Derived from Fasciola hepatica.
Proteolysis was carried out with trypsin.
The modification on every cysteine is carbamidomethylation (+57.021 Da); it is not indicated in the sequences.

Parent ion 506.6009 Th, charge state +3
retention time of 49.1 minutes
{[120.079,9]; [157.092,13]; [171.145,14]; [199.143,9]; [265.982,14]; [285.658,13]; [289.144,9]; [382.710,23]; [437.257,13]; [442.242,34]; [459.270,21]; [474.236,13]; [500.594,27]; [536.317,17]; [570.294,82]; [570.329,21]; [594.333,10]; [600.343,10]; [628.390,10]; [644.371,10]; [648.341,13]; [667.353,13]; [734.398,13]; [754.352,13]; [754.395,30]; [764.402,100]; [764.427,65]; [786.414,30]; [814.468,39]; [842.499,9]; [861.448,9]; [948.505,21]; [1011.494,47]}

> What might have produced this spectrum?
RVDAQPSPMVVYR (prob. 0.99)

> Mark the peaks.
120.079 [b2-NH3++] | 199.143 [int VV] | 285.658 [b5++] | 382.710 [y6++] | 437.257 [y3] | 442.242 [b4] | 500.594 [precursor-H2O+++] | 536.317 [y4] | 570.294 [b5] | 667.353 [b6] | 754.395 [b7] | 764.402 [y6] | 948.505 [y8]

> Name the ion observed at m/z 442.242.
The peak at m/z 442.242 is assigned to b4, which represents the first 4 residues (RVDA), charge 1+.

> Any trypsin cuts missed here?
1, located after R1.

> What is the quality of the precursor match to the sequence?
We calculate m/z 506.6013, so the error is -0.8 ppm.

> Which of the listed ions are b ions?
b4, b5, b6 and b7.